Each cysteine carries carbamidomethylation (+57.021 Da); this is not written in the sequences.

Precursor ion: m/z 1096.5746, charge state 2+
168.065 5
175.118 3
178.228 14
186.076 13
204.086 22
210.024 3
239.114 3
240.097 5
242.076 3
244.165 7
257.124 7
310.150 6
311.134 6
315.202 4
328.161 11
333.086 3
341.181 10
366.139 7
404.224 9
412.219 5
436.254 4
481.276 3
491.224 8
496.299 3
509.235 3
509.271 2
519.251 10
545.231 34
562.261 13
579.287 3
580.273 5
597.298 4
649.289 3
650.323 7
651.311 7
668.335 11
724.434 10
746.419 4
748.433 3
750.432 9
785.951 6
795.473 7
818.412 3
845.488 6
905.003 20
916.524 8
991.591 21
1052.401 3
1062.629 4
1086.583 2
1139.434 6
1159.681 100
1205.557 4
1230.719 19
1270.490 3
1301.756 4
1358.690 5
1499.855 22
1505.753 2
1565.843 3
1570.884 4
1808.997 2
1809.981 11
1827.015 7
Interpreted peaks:
244.17 y2
315.20 y3
724.43 y8
795.47 y9
991.59 y11
496.30 y11^2+
1062.63 y12
1159.68 y13
1230.72 y14
1301.76 y15
1499.86 y17
750.43 y17^2+
1570.88 y18
785.95 y18^2+
257.12 b2
328.16 b3
597.30 b6
668.34 b7
239.11 b2-H2O
240.10 b2-NH3
310.15 b3-H2O
311.13 b3-NH3
509.24 b5-NH3
579.29 b6-H2O
580.27 b6-NH3
650.32 b7-H2O
651.31 b7-NH3
818.41 b9-H2O
1565.84 b18-H2O
168.07 oxonium HexNAc-2H2O
186.08 oxonium HexNAc-H2O
204.09 oxonium HexNAc
366.14 oxonium HexHexNAc
1827.02 Y0
341.18 internal APTA
436.25 internal PAPVA
481.28 internal PAAAVA
509.27 internal PTAAPA
Rank 1: QQAPT(O-HexNAc1Hex1)AAPAPVAPAAAVAPK (prob. 90%)
Modifications: O-linked sugar of composition HexNAc1Hex1 on T5 | Molecular formula: C96H158N24O34 | Monoisotopic mass: 2191.1372 Da | Precursor error: -1.2 ppm | Explained intensity: 67% | Bond coverage: 11 of 19 | Precursor neutral mass: 2191.135 Da | Residues the ladder does not order: P4-T5, P10-V11, P13-V17, P19-K20

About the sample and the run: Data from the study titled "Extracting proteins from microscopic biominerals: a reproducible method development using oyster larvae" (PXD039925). Species: Magallana hongkongensis. The proteins were cleaved with trypsin. Precursors were fragmented using HCD; instrument: Orbitrap Fusion Lumos.